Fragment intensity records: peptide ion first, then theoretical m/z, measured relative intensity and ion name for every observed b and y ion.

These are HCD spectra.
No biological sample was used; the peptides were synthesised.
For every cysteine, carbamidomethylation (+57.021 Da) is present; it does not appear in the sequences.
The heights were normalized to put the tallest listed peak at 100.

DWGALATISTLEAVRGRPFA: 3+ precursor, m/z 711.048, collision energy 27
<peaks>
(237.123, 2) y2
(302.114, 21) b2
(359.135, 26) b3
(430.172, 23) b4
(501.778, 2) y9++
(543.256, 9) b5
(547.299, 1) y5
(608.844, 5) y11++
(614.293, 6) b6
(652.359, 18) y12++
(708.902, 16) y13++
(715.341, 2) b7
(759.425, 48) y14++
(794.944, 86) y15++
(851.486, 69) y16++
(887.005, 19) y17++
(915.515, 100) y18++
</peaks>

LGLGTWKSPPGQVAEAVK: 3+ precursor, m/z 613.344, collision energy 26
<peaks>
(147.113, 9) y1
(171.113, 21) b2
(246.181, 3) y2
(259.153, 1) y5++
(284.197, 13) b3
(308.687, 3) y6++
(317.218, 6) y3
(341.218, 7) b4
(372.716, 2) y7++
(422.240, 3) b8++
(442.266, 6) b5
(446.261, 5) y4
(449.753, 9) y9++
(470.766, 9) b9++
(498.280, 70) y10++
(517.298, 26) y5
(519.293, 4) b10++
(541.796, 11) y11++
(547.803, 2) b11++
(605.843, 17) y12++
(611.833, 8) b12++
(616.366, 26) y6
(628.345, 3) b6
(661.367, 4) b13++
(698.883, 33) y13++
(744.425, 7) y7
(749.407, 23) y14++
(756.440, 5) b7
(761.407, 3) b15++
(777.917, 100) y15++
(796.925, 3) b16++
(801.446, 20) y8
(834.459, 21) y16++
(843.472, 26) b8
(862.970, 49) y17++
(898.499, 36) y9
(940.525, 3) b9
(995.552, 20) y10
(1082.584, 14) y11
(1094.599, 2) b11
(1222.658, 2) b12
</peaks>

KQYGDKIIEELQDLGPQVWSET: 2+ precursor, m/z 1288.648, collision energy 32
<peaks>
(249.108, 16) y2
(257.161, 17) b2
(336.140, 16) y3
(420.224, 23) b3
(522.219, 67) y4
(592.273, 72) b5
(621.288, 20) y5
(720.367, 52) b6
(723.385, 12) b12++
(780.899, 41) b13++
(833.452, 91) b7
(837.441, 31) b14++
(846.399, 100) y7
(865.952, 27) b15++
(903.421, 75) y8
(914.478, 29) b16++
(946.536, 97) b8
(978.507, 89) b17++
(1016.505, 29) y9
(1028.042, 93) b18++
(1075.578, 51) b9
(1121.081, 25) b19++
(1164.597, 20) b20++
(1204.621, 45) b10
(1229.118, 15) b21++
(1317.705, 37) b11
(1445.763, 22) b12
(1560.790, 16) b13
</peaks>

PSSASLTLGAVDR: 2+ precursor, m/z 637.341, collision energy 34
<peaks>
(175.119, 97) y1
(185.092, 57) b2
(272.124, 34) b3
(290.146, 7) y2
(343.161, 21) b4
(389.214, 8) y3
(430.193, 16) b5
(460.251, 13) y4
(517.273, 78) y5
(543.277, 5) b6
(630.357, 52) y6
(731.405, 100) y7
(844.489, 49) y8
(931.521, 85) y9
(1002.558, 37) y10
(1089.590, 62) y11
(1176.622, 72) y12
</peaks>

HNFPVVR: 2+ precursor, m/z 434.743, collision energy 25
<peaks>
(175.119, 13) y1
(235.658, 1) y4++
(248.619, 1) b4++
(252.109, 50) b2
(274.187, 1) y2
(373.256, 1) y3
(399.178, 15) b3
(470.309, 39) y4
(595.299, 5) b5
(617.377, 74) y5
(694.367, 5) b6
(731.420, 100) y6
</peaks>

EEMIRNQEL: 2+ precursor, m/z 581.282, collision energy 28
<peaks>
(132.102, 44) y1
(259.092, 71) b2
(261.145, 5) y2
(387.184, 7) b6++
(389.203, 2) y3
(390.133, 22) b3
(451.213, 6) b7++
(452.239, 4) y7++
(503.246, 3) y4
(515.735, 8) b8++
(659.347, 100) y5
(772.431, 66) y6
(901.420, 33) b7
(903.472, 100) y7
(1030.462, 26) b8
(1032.514, 7) y8
</peaks>

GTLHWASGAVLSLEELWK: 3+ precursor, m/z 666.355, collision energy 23
<peaks>
(147.113, 13) y1
(159.076, 1) b2
(333.192, 15) y2
(405.698, 1) b8++
(409.219, 4) b4
(409.226, 4) y6++
(441.217, 23) b9++
(446.276, 4) y3
(452.742, 6) y7++
(490.751, 37) b10++
(509.284, 28) y8++
(547.293, 23) b11++
(558.819, 4) y9++
(575.319, 11) y4
(590.809, 17) b12++
(595.299, 2) b5
(647.351, 2) b13++
(666.336, 45) b6
(704.361, 42) y5
(711.872, 4) b14++
(753.368, 3) b7
(776.394, 7) b15++
(810.389, 4) b8
(817.445, 37) y6
(832.936, 4) b16++
(881.426, 49) b9
(904.477, 100) y7
(925.975, 3) b17++
(980.495, 63) b10
(1017.562, 41) y8
(1093.579, 6) b11
(1116.630, 3) y9
(1180.611, 2) b12
</peaks>